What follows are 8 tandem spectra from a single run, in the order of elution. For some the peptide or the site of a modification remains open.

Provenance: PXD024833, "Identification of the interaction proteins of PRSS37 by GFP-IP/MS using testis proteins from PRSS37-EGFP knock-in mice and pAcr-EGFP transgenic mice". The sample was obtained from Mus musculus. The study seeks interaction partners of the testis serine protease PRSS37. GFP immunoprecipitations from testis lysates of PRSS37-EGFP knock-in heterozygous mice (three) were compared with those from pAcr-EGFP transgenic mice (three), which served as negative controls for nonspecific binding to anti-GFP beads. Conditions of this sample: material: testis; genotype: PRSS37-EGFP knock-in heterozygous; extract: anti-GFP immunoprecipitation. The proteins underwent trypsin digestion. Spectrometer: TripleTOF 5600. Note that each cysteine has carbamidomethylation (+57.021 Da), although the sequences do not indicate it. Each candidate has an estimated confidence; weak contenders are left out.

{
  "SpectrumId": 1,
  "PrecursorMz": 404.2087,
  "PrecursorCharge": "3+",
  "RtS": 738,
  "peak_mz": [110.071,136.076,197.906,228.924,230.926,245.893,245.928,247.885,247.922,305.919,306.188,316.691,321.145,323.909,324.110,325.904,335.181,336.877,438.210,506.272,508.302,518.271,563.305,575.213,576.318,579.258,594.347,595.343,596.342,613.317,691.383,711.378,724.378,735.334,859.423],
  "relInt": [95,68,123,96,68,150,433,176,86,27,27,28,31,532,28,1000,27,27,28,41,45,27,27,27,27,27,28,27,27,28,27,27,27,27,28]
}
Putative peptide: no reliable match
Neutral mass: 1209.604 Da

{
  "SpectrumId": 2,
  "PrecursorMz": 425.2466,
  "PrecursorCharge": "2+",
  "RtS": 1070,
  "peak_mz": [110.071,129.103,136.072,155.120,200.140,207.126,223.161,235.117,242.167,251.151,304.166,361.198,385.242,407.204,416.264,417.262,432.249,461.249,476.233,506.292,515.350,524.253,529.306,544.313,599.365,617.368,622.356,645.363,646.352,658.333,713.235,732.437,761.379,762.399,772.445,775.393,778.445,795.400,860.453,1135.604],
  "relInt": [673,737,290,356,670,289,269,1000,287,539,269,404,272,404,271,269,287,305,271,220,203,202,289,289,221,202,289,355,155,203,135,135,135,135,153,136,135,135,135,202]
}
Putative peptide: no reliable match
Neutral mass: 848.479 Da

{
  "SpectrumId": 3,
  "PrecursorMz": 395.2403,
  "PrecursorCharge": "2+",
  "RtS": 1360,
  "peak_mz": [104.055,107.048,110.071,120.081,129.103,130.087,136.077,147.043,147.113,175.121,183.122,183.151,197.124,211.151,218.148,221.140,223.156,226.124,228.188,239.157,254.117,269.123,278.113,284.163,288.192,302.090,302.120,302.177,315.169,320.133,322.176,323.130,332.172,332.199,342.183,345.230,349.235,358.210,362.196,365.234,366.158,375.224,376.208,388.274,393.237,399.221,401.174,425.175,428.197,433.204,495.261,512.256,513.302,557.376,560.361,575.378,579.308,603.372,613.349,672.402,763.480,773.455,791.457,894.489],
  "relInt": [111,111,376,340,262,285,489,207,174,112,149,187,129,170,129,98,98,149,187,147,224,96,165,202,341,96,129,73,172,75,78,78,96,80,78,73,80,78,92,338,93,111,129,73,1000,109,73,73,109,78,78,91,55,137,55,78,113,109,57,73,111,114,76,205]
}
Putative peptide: no confident match
Neutral mass: 788.466 Da

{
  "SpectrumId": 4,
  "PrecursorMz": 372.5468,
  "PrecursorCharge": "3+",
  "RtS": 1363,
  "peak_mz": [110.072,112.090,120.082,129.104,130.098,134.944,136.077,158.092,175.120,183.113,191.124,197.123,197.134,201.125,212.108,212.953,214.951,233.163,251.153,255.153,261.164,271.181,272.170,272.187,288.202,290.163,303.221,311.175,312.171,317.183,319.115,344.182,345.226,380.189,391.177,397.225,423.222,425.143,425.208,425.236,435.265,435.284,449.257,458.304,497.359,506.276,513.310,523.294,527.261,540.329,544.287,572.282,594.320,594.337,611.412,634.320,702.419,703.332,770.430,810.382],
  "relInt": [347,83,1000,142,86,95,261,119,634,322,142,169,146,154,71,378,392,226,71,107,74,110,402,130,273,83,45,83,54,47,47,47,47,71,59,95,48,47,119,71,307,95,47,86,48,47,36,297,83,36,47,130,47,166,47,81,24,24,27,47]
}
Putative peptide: unassigned
Neutral mass: 1114.619 Da

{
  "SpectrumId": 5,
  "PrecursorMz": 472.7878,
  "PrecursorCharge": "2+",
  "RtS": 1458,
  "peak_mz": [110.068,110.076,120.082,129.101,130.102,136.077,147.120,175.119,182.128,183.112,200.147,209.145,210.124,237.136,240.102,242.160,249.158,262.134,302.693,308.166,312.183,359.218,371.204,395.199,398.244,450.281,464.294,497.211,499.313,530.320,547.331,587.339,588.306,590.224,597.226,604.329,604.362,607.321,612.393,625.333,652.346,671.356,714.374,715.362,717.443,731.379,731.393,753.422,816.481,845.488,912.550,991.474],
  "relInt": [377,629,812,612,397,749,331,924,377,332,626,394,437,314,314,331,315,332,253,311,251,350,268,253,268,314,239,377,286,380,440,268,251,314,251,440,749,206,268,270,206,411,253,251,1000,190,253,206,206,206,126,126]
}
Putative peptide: QVIGPFKR, probability 80%
Neutral mass: 943.561 Da
Explained peaks:
ion	m/z
y1	175.119
y3	450.281
y4	547.331
y5	604.362
y6	717.443
y6++	359.218
b4	398.244
y5-NH3	587.339
b2-H2O	210.124
b6-NH3	625.333
b7-NH3	753.422
imm F	120.082

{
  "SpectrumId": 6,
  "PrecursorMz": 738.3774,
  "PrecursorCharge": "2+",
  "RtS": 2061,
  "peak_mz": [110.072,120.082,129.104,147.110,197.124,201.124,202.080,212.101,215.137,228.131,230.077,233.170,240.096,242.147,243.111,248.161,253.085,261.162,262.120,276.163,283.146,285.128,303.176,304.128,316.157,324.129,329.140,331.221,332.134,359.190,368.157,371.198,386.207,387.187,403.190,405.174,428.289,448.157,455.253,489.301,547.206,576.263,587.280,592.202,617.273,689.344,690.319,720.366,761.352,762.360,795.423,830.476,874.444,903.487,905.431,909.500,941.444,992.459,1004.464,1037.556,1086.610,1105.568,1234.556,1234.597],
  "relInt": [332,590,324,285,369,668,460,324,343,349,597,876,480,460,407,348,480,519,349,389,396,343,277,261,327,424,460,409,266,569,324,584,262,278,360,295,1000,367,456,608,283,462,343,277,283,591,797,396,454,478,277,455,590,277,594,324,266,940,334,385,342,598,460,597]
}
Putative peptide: LQELSSELSEGQR, probability 70%
Neutral mass: 1474.740 Da
Explained peaks:
ion	m/z
y2	303.176
y5	576.263
y8	905.431
y9	992.459
y10	1105.568
y11	1234.597
b2	242.147
b3	371.198

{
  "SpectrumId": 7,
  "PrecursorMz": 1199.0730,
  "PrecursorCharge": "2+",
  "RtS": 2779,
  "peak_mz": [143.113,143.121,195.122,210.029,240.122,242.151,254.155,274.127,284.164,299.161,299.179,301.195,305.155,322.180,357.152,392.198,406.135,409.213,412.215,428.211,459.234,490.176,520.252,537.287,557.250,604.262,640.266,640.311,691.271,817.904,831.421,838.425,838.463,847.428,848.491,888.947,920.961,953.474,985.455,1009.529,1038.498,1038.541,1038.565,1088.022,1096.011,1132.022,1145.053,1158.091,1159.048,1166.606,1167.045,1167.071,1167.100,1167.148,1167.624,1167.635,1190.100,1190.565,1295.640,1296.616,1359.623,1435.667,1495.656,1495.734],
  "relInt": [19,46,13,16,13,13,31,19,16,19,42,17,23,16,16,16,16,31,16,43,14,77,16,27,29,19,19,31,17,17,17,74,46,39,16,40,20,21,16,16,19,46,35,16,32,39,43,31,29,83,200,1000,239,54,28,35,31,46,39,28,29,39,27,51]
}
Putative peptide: no reliable match
Neutral mass: 2396.131 Da

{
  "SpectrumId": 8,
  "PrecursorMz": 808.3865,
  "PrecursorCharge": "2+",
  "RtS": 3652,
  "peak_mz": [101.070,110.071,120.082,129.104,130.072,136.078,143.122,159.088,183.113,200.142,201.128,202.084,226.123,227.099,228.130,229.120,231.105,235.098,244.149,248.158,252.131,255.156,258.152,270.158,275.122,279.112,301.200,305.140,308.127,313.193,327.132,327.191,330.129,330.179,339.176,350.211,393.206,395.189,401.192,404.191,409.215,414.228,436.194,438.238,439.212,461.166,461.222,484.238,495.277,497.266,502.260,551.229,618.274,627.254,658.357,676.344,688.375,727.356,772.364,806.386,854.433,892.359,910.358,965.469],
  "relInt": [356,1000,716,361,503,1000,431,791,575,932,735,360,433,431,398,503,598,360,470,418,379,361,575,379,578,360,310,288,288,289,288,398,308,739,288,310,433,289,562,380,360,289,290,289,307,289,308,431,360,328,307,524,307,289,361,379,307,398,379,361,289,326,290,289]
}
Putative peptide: none found
Neutral mass: 1614.758 Da